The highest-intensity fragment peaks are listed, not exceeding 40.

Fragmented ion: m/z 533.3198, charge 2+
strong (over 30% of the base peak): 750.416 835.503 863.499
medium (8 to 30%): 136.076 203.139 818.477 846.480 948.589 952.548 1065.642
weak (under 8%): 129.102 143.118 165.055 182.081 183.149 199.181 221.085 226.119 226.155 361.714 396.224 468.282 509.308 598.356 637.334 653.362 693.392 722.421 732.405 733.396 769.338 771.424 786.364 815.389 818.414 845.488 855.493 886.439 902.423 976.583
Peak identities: a2 at 183.149, y2 at 203.139, int(PQ) at 226.119, int(PK) at 226.155, int(PQGI) at 396.224, b4 at 468.282, int(PQGII) at 509.308, y6 at 598.356, int(PKEPQG) at 637.334, b6 at 693.392, a7 at 722.421, b7-18 at 732.405, b7 at 750.416, a8 at 835.503, b8-18 at 845.488, b8-17 at 846.480, y8 at 855.493, b8 at 863.499, a9 at 948.589, y9 at 952.548, b9 at 976.583
Best candidate: LPKEPQGIIA 99%
Modifications: none | Elemental formula: C49H84N12O14 | Calculated mass: 1064.6230 Da | Precursor mass error: +1.9 ppm | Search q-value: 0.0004 | Taxon: Homo sapiens | Measured neutral mass: 1064.625 Da | Order not shown by the fragments: K3-E4, P5-Q6

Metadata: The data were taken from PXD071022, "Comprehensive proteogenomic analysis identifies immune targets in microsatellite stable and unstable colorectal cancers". The biological source of the sample is Homo sapiens. HLA class I immunopeptidomics of primary colorectal tumours was combined with matched RNA-seq. The aim was to find tumour-associated and aberrantly expressed tumour-specific antigens, and to test whether microsatellite-stable tumours are antigen poor compared with microsatellite-unstable ones. Each tumour gave one immunoprecipitation, injected twice. The sample: material: primary tumor tissue (large intestine); clinical group: mucinous adenocarcinoma; extract: HLA class I peptides (W6/32 immunoprecipitation). Protease: none. Acquisition instrument: Orbitrap Ascend.